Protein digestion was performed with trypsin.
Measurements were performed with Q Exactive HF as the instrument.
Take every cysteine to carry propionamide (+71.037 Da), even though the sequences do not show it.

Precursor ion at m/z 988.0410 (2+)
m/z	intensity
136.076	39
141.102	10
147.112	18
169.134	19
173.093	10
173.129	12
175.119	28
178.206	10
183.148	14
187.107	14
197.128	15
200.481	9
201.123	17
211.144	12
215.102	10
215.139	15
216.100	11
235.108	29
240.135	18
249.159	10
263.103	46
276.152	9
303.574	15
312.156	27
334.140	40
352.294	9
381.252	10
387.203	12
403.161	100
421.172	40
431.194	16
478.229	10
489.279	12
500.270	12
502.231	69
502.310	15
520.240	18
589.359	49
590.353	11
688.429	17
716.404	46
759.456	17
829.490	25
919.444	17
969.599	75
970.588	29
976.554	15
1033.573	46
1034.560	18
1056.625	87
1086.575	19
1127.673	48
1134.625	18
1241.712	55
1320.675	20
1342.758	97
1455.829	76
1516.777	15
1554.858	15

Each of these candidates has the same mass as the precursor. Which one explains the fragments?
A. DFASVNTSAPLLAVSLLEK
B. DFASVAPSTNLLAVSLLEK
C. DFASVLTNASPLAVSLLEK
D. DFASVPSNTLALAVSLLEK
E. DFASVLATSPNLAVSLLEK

Answer: C, DFASVLTNASPLAVSLLEK. Ion matches (b and y): 10 for A, 10 for B, 16 for C, 10 for D and 11 for E.

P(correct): 0.99
Fragment assignments: b4-H2O = 403.16, y13 = 1342.76, y10 = 1056.63, y14 = 1455.83, y9 = 969.60, b5-H2O = 502.23, y12 = 1241.71, y5 = 589.36, y11 = 1127.67, b2 = 263.10, b3 = 334.14, b4 = 421.17, a2 = 235.11, y1 = 147.11, b5 = 520.24, internal SL = 201.12, b9 = 919.44, y6 = 688.43, y7 = 759.46, internal LT = 215.14, internal LT-H2O = 197.13, internal SV = 187.11, internal PL-CO = 183.15, internal SL-CO = 173.13, internal PL = 211.14, internal TN = 216.10, internal PLAV = 381.25, y2 = 276.15